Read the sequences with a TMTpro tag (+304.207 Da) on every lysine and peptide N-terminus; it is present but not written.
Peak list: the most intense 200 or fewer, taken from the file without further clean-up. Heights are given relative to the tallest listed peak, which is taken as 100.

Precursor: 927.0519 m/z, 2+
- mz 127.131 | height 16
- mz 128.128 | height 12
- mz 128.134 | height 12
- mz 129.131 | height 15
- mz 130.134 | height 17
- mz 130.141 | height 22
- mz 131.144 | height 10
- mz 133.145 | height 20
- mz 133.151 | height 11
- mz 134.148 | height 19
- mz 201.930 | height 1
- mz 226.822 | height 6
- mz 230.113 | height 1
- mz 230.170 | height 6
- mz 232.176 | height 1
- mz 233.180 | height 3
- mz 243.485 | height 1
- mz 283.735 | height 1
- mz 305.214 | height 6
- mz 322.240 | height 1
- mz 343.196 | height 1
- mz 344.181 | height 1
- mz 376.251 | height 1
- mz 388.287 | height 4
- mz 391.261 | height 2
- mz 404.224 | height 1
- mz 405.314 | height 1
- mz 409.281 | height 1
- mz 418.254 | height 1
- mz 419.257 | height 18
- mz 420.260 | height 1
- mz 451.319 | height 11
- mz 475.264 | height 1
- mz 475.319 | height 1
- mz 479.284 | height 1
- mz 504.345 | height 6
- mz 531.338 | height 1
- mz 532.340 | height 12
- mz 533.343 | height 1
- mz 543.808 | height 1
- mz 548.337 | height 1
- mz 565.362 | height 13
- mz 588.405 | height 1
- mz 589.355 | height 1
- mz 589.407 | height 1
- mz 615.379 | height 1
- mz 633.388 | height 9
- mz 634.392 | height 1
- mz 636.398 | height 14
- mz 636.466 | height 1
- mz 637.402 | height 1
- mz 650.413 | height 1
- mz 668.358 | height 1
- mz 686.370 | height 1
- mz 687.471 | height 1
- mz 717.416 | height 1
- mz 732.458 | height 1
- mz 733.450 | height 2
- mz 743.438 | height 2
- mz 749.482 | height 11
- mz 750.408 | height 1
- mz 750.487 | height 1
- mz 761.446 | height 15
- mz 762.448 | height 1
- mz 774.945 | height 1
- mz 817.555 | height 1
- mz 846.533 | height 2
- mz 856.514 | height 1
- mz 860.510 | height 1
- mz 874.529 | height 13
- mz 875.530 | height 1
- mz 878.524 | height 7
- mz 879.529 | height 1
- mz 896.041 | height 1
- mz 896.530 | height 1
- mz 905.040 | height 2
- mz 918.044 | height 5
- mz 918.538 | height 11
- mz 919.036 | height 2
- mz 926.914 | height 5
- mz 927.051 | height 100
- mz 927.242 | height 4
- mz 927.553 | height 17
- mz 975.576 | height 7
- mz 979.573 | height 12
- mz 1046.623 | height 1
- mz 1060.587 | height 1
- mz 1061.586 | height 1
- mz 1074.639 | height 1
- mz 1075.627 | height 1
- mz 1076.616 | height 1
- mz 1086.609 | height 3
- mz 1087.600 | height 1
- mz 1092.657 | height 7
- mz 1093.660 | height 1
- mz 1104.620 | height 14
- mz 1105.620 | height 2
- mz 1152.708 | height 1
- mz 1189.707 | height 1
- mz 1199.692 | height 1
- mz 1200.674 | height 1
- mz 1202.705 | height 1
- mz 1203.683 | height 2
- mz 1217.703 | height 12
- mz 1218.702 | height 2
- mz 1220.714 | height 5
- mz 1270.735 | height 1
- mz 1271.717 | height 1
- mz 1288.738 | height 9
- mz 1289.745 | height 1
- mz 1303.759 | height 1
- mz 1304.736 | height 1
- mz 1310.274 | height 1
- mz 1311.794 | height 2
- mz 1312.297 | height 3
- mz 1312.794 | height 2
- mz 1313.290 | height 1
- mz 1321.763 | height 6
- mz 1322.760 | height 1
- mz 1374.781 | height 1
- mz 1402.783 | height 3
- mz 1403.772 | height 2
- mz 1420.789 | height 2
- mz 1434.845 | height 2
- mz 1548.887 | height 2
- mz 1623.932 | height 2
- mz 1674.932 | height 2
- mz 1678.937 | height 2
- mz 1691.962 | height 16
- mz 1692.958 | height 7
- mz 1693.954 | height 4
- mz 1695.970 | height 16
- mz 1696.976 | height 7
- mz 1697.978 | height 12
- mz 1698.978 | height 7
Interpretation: NITQLTELANK [99%]
Elemental formula: C69[13C]14H143N17[15N]4O25 | Precursor error: -1.2 ppm | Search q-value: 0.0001 | Protein match: Transcription termination factor Rho (rho, Q6MRL2) | Residues: 174-184 | Neutral mass: 1852.089 Da | Residues whose order the peaks leave open: none
Fragment assignments:
ion	m/z
tag reporter	127.13
tag reporter	128.13
tag reporter	128.13
tag reporter	129.13
tag reporter	130.13
tag reporter	130.14
tag reporter	131.14
tag reporter	133.15
tag reporter	133.15
tag reporter	134.15
internal-TQ	230.11
whole tag	305.21
internal-ITQ	343.20
internal-LTE	344.18
a1+	391.26
b1+	419.26
b1+ isotope	420.26
y1+	451.32
a2+	504.35
b2+	532.34
b2+ isotope	533.34
y2-NH3+	548.34
y2+	565.36
b3-H2O+	615.38
b3+	633.39
b3+ isotope	634.39
y3+	636.40
y3+ isotope	637.40
y4-NH3+	732.46
a4+	733.45
b4-H2O+	743.44
y4+	749.48
y4+ isotope	750.49
b4+	761.45
b4+ isotope	762.45
a5+	846.53
b5-H2O+	856.51
y5-H2O+	860.51
b5+	874.53
b5+ isotope	875.53
y5+	878.52
y5+ isotope	879.53
prec-H2O++	918.04
prec-NH3++	918.54
prec-NH3++ isotope	919.04
prec++	927.05
prec++ isotope	927.55
b6+	975.58
y6+	979.57
y7-H2O+	1074.64
y7-NH3+	1075.63
b7-H2O+	1086.61
y7+	1092.66
y7+ isotope	1093.66
b7+	1104.62
b7+ isotope	1105.62
a8+	1189.71
b8-H2O+	1199.69
b8-NH3+	1200.67
y8-H2O+	1202.71
y8-NH3+	1203.68
b8+	1217.70
b8+ isotope	1218.70
y8+	1220.71
b9-H2O+	1270.74
b9-NH3+	1271.72
b9+	1288.74
b9+ isotope	1289.75
y9-H2O+	1303.76
y9-NH3+	1304.74
y9+	1321.76
y9+ isotope	1322.76
a10+	1374.78
b10+	1402.78
y10+	1434.85

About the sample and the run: Source organism: Bdellovibrio bacteriovorus HD100. Digest: trypsin. Acquired on Orbitrap Fusion Lumos.